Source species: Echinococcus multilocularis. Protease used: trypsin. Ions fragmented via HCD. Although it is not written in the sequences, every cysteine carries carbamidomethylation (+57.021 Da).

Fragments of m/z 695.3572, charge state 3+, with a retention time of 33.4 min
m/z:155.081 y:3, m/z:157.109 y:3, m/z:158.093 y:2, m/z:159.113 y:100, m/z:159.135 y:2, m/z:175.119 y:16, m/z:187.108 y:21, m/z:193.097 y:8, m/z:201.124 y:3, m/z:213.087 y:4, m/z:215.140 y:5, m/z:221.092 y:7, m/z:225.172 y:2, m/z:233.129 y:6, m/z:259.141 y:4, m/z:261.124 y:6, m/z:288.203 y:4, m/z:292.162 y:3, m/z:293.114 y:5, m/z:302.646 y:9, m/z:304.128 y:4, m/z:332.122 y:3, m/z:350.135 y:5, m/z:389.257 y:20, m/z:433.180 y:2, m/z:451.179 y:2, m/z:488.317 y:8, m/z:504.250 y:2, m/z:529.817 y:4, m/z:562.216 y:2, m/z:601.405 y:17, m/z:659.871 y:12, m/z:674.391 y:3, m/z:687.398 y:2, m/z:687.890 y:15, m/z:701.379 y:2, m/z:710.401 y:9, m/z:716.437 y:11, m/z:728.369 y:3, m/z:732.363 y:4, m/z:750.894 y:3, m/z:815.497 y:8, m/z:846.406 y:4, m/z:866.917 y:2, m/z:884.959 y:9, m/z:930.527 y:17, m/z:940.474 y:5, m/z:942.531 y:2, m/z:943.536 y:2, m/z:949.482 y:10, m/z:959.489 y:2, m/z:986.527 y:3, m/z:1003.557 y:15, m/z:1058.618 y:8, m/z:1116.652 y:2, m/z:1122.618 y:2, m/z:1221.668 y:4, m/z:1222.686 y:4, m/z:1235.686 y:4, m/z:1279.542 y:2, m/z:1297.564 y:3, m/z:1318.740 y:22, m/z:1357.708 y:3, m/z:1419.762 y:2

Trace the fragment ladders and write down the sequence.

A precursor at m/z 695.3572 with charge 3+ means a neutral mass of 2083.050 Da.

y series read C-terminus first; origin at water plus a proton (19.018):
y1 175.119: +156.101 = R
y2 288.203: +113.084 = L/I
y3 389.257: +101.054 = T
y4 488.317: +99.060 = V
y5 601.405: +113.088 = L/I
y6 716.437: +115.032 = D
y7 815.497: +99.060 = V
y8 930.527: +115.030 = D
y9 1058.618: +128.091 = K
y10 1221.668: +163.050 = Y
y11 1318.740: +97.072 = P
Gap between the last y ion and the whole peptide (MH+): 765.32 = an unresolved gap

These steps get as far as [gap 765.32]PYKDVDLVTLR, leaving the gaps open. Each L may be isoleucine.

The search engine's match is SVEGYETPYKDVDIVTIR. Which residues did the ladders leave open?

Gap 765.32 -> SVEGYET (765.318)
Total: 2083.047 Da calculated, 2083.050 Da from the precursor.

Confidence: confident
Explained peaks:
175.119: y1
288.203: y2
389.257: y3
488.317: y4
601.405: y5
716.437: y6
815.497: y7
930.527: y8
1058.618: y9
529.817: y9++
1221.668: y10
1318.740: y11
659.871: y11++
710.401: y12++
884.959: y15++
949.482: y16++
187.108: b2
157.109: y1-H2O
158.093: y1-NH3
940.474: y16-H2O++
159.113: a2
193.097: GY-CO internal
201.124: VT internal
215.140: TI internal
221.092: GY internal
233.129: PY-CO internal
261.124: PY internal
293.114: YE internal
332.122: EGY-H2O internal
350.135: EGY internal
451.179: GYET internal